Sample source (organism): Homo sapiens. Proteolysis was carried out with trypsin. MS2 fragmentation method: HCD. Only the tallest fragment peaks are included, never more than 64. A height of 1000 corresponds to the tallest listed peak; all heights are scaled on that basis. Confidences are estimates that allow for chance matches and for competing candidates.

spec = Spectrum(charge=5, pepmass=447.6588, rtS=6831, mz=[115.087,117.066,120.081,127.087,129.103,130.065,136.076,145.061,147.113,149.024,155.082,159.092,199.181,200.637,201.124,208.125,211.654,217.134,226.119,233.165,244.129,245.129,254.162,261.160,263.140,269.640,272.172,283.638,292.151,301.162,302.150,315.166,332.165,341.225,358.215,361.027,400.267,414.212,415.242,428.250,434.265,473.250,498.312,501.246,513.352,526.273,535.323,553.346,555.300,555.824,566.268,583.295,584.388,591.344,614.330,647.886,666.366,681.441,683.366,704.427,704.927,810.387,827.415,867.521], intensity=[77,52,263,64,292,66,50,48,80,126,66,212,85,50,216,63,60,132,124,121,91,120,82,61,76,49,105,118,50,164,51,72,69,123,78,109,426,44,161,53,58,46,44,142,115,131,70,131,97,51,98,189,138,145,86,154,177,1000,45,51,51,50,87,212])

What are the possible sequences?
GSRPQGPFLIADKWPALPRK (confident, 99%)

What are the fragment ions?
mz,ion
117.066,a2
120.081,Imm-F
127.087,internal GP-CO
129.103,y1-H2O
145.061,b2
147.113,y1
155.082,internal GP
159.092,Imm-W
200.637,y3++
217.134,internal PF-CO
226.119,internal PQ
233.165,internal FL-CO
244.129,internal DK
245.129,internal PF
254.162,internal RP
261.160,internal FL
283.638,b6-NH3++
292.151,b6++
301.162,b3
302.150,internal GPF
315.166,internal ADK
332.165,b7-NH3++
341.225,y6++
358.215,internal PFL
400.267,y3
414.212,b8++
428.250,internal IADK
434.265,y7++
498.312,y8++
501.246,internal ADKW
513.352,y4
526.273,b5
555.300,a6
555.824,y9++
566.268,b6-NH3
583.295,b6
584.388,y5
591.344,y10++
647.886,y11++
681.441,y6
704.427,y12++
704.927,y12++ isotope
810.387,b8-NH3
827.415,b8
867.521,y7

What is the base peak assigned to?
Peak at m/z 681.441, assigned y6: the last 6 residues (PALPRK), charge 1+.

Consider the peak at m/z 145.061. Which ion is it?
m/z 145.061 is due to b2, that is, the first 2 residues (GS), charge 1+.

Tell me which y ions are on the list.
y1, y3, y4, y5, y6, y7, y8, y9, y10, y11 and y12.

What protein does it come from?
Matrix metalloproteinase-9 (MMP9, P14780), residues 547 to 566.